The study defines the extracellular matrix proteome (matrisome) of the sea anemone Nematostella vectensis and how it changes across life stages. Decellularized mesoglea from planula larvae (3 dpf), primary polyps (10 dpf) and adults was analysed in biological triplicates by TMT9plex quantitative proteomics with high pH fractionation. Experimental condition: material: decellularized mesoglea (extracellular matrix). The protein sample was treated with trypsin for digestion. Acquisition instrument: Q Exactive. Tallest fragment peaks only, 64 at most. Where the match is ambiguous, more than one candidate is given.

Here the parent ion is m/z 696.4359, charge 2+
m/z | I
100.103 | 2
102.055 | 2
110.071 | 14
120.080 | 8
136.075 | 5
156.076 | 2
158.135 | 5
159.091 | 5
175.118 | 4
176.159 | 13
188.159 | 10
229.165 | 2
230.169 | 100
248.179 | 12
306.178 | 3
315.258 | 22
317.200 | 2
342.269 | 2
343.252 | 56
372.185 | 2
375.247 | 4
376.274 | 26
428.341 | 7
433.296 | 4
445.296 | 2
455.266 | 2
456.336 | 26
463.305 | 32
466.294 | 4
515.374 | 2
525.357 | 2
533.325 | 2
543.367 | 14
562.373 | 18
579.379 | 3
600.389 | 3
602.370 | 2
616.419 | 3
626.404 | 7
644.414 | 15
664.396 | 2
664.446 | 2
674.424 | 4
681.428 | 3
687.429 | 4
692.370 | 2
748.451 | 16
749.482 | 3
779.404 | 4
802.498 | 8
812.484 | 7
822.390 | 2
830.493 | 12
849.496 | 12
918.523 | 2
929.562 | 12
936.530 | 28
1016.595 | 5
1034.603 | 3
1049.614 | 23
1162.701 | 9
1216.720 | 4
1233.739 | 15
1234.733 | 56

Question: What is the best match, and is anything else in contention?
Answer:
1) [TMT6plex]-LISTWVSK[TMT6plex] [near certain, 99%]

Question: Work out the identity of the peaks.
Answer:
159.091,immonium W
230.169,tag ion
315.258,a1
343.252,b1
376.274,y1
428.341,a2
445.296,y2-H2O
456.336,b2
463.305,y2
515.374,a3
525.357,b3-H2O
543.367,b3
562.373,y3
616.419,a4
626.404,b4-H2O
644.414,b4
687.429,p-H2O++
748.451,y4
802.498,a5
812.484,b5-H2O
830.493,b5
849.496,y5
918.523,y6-H2O
929.562,b6
936.530,y6
1016.595,b7
1049.614,y7

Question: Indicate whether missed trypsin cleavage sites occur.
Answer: None were missed.

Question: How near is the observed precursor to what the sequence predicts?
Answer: Referenced to the computed m/z of 696.4368, the error is -1.2 ppm.